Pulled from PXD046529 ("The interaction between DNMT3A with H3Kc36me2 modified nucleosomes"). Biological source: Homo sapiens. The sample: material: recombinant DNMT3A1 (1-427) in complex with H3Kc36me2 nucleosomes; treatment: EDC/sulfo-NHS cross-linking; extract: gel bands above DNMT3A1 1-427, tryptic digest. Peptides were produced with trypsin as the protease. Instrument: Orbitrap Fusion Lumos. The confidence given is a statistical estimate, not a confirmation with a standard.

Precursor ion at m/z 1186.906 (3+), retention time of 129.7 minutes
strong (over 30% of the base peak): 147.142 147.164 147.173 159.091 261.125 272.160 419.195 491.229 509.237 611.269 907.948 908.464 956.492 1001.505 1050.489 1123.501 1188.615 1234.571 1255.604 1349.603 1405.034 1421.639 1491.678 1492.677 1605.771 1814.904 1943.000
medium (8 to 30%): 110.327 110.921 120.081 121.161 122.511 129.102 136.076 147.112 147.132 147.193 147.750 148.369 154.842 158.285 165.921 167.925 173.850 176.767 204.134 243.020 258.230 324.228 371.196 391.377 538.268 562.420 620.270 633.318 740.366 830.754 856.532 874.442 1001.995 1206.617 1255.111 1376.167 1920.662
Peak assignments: immonium F 120.081, y(1)-H2O 129.102, immonium Y 136.076, y(1) 147.112, immonium W 159.091, y(2) 204.134, b(3) 272.160, internal PLI 324.228, b(4) 419.195, internal PYFT 509.237, y(5) 611.269, y(17)(2+) 907.948, b(9) 1050.489, y(11) 1234.571, y(22)(2+) 1255.111, y(22)(2+) 13C 1255.604, y(12) 1349.603, y(14) 1491.678, y(14) 13C 1492.677, y(17) 1814.904
Proposed peptide: SALM[Oxidation]FNLQEPYFTWPLIAADGGYAFKYEN[Deamidated]GK
Reliability: 85%
PTMs: oxidation on M4 and deamidation on N29
Formula: C168H236N36O48S
Theoretical neutral mass: 3557.6853 Da
Intensity explained: 44%
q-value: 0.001
Protein: Maltose/maltodextrin-binding periplasmic protein (malE, P0AEX9)
Protein positions: 171-201